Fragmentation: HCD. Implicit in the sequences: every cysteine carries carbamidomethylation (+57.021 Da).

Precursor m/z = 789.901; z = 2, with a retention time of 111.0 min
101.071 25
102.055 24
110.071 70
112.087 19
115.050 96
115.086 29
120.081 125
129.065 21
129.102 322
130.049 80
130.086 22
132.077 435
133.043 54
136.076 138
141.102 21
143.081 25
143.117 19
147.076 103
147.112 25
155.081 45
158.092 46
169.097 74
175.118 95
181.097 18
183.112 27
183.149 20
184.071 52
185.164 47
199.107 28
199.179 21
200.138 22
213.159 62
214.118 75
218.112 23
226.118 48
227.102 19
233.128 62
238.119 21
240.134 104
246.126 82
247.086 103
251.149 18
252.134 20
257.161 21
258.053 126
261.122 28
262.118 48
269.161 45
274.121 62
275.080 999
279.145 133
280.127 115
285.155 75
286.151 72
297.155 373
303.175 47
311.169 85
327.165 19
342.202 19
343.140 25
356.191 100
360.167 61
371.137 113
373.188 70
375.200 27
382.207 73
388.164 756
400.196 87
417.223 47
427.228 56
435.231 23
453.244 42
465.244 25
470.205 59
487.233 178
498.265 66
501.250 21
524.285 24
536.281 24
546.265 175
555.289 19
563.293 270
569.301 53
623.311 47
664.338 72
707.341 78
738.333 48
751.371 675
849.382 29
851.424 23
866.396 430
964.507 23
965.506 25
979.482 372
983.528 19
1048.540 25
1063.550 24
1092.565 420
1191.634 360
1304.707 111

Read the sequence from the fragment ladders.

In neutral form, the 2+ precursor at m/z 789.901 has a mass of 1577.787 Da.

y series, read from the C-terminus, starting from water plus a proton (19.018):
y1 147.076: +128.058 = Q
y2 303.175: +156.099 = R
y4 563.293: +260.118 = a gap that fits L/I + M(+15.99), or P + Y (order open)
y5 664.338: +101.045 = T
y6 751.371: +87.033 = S
y7 866.396: +115.025 = D
y8 979.482: +113.086 = L/I
y9 1092.565: +113.083 = L/I
y10 1191.634: +99.069 = V
y11 1304.707: +113.073 = L/I
The gap from the last y ion to the whole peptide (MH+) is 274.09, which corresponds to a gap that fits C(+57.02) + N (order open)

b ions in order from the N-terminus, measured from a proton (1.007):
b2 275.080: +274.073 = a gap that fits C(+57.02) + N (order open)
b3 388.164: +113.084 = L/I
b4 487.233: +99.069 = V

So far the sequence reads [274.073 Da]LVLLDST[260.118 Da]RQ, with masses in place of the unread parts. Any L could be I.

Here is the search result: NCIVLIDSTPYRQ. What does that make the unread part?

NC[Carbamidomethyl] accounts for the 274.073 gap (calc. 274.074).
PY accounts for the 260.118 gap (calc. 260.116).
Its calculated mass is 1577.787 Da, and the precursor gives 1577.787.

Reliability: high
Annotated peaks:
Q immonium 101.07
R-NH3 immonium 112.09
y1-H2O 129.07
y1-NH3 130.05
C(cam) immonium 133.04
Y immonium 136.08
y1 147.08
internal TP-H2O 181.10
internal IV-CO 185.16
internal TP 199.11
internal IV 213.16
internal PY-CO 233.13
internal CI-CO 246.13
a2 247.09
b2-NH3 258.05
internal PY 261.12
internal CI 274.12
b2 275.08
y2-NH3 286.15
y2 303.18
internal LID 342.20
a3 360.17
b3-NH3 371.14
internal CIV 373.19
b3 388.16
internal PYR 417.22
b4-NH3 470.21
b4 487.23
y4-NH3 546.27
y4 563.29
y5 664.34
y6 751.37
y7 866.40
y8 979.48
y9 1092.57
y10 1191.63
y11 1304.71